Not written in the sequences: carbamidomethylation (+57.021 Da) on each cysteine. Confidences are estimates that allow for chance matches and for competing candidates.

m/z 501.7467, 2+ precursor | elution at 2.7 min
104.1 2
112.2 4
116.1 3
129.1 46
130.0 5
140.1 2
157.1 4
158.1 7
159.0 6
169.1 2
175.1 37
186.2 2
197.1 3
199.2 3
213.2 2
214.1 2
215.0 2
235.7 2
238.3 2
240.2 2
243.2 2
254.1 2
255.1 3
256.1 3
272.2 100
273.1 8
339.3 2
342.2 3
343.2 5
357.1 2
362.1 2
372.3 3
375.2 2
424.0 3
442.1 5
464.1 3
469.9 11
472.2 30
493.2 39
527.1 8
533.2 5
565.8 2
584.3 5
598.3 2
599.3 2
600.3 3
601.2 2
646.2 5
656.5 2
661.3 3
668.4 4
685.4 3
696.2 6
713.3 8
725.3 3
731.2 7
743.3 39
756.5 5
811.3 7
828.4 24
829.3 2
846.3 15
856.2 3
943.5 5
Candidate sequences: {"RGQQGWDR": "firm, 99%"}
PTMs: none; Chemical formula: C41H63N17O13; Calculated mass: 1001.4791 Da; Precursor error: -0.3 ppm; Backbone bonds with an ion: 7 of 7; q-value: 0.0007; Neutral mass: 1001.479 Da; Residues whose order the peaks leave open: none
Explained peaks: a1 129.1, y1-H2O 157.1, y1-NH3 158.1, y1 175.1, a2 186.2, b2-NH3 197.1, b2 214.1, b3 342.2, b4 469.9, b5 527.1, y4 533.2, y5 661.3, b6-NH3 696.2, b6 713.3, b7-NH3 811.3, b7 828.4, y7 846.3

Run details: Protease: trypsin. Run on Orbitrap Fusion Lumos. The fragment scans are low resolution (about ±0.5 m/z).